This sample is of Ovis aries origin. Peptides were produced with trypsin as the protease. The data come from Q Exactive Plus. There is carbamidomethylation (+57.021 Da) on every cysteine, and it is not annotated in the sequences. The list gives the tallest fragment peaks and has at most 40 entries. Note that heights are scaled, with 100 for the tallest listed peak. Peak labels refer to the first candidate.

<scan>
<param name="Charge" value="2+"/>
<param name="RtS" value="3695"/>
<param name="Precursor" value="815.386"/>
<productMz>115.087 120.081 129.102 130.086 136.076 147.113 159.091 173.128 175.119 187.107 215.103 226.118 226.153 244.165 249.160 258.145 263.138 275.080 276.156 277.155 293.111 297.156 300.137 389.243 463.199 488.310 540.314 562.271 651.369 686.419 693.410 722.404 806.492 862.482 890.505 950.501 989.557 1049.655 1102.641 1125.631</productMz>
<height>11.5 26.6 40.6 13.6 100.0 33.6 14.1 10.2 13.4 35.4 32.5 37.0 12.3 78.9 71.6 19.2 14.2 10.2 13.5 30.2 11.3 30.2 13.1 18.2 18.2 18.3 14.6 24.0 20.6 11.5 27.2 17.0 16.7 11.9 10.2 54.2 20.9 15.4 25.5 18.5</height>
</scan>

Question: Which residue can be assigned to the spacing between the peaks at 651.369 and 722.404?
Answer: The separation is 71.035, consistent with alanine (A) at residue mass 71.037.

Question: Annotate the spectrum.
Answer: {"147.11": "y1", "276.16": "y2", "389.24": "y3", "488.31": "y4", "651.37": "y5", "722.40": "y6", "950.50": "y8", "277.16": "b2", "129.10": "y1-H2O", "130.09": "y1-NH3", "258.15": "y2-H2O", "249.16": "a2", "263.14": "int(YV)", "275.08": "int(CN)", "293.11": "int(YE)", "300.14": "int(PMA)", "463.20": "int(PMAY)", "562.27": "int(PMAYV)", "136.08": "imm Y"}

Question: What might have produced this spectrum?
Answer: LYECNPMAYVIEK
P(correct): 99%

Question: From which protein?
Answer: Fructose-1,6-bisphosphatase 1 (JEQ12_008860, A0A6P3E7V5), residues 279 to 291; the same sequence is also encoded elsewhere (other genes: 1).